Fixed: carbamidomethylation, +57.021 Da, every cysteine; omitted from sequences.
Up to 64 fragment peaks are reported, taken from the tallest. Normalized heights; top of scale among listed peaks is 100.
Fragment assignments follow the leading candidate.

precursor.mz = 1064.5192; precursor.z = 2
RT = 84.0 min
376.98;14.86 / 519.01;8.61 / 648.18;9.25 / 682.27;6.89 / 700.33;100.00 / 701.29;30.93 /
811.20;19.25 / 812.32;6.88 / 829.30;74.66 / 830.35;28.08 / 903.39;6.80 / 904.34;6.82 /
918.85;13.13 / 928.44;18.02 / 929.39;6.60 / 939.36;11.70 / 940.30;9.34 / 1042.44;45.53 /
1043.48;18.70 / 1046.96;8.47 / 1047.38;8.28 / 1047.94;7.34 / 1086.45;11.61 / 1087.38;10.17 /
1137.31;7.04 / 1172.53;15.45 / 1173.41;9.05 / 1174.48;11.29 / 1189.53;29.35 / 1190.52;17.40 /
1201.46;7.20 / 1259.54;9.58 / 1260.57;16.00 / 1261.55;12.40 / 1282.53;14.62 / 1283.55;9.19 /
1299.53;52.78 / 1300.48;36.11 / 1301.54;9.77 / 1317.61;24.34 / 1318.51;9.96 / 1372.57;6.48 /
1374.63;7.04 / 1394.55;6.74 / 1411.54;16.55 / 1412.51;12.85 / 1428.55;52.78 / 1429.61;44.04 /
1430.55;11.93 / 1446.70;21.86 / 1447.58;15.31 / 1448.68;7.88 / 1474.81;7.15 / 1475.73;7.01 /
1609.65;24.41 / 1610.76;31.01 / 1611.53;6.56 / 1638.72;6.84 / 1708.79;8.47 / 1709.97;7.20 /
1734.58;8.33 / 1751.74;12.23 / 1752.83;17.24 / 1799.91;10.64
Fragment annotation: 376.98 is y3+ | 700.33 is y6+ | 829.30 is y7+ | 928.44 is y8+ | 1042.44 is y9+ | 1189.53 is y10+ | 1317.61 is y11+ | 1446.70 is y12+ | 1609.65 is y13+ | 1708.79 is y14+ | 918.85 is y15++ | 811.20 is b6+ | 939.36 is b7+ | 1086.45 is b8+ | 1299.53 is b10+ | 1428.55 is b11+ | 1638.72 is b13+ | 1751.74 is b14+ | 1172.53 is y10-NH3+ | 1282.53 is b10-NH3+ | 1411.54 is b11-NH3+ | 701.29 is y6+ 13C | 830.35 is y7+ 13C | 929.39 is y8+ 13C | 1043.48 is y9+ 13C | 1087.38 is b8+ 13C | 1173.41 is y10-NH3+ 13C | 1190.52 is y10+ 13C | 1283.55 is b10-NH3+ 13C | 1300.48 is b10+ 13C | 1318.51 is y11+ 13C | 1412.51 is b11-NH3+ 13C | 1429.61 is b11+ 13C | 1447.58 is y12+ 13C | 1709.97 is y14+ 13C
Assignment: YQQVYEQFNVEPLIDSR, 99%
Mods: none
Elemental formula: C96H142N24O31
Error: -1.6 ppm
Matched intensity: 75%
Observed mass: 2127.024 Da
Stretches of unproven order: Y1-Q2, P12-L13, D15-R17

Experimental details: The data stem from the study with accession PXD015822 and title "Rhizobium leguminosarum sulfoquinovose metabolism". The sample originates from Rhizobium cf. leguminosarum. Proteolytic enzyme: trypsin. The instrument was LTQ Orbitrap Elite, and the fragmentation method was CID. The fragment scans are low resolution (about ±0.5 m/z).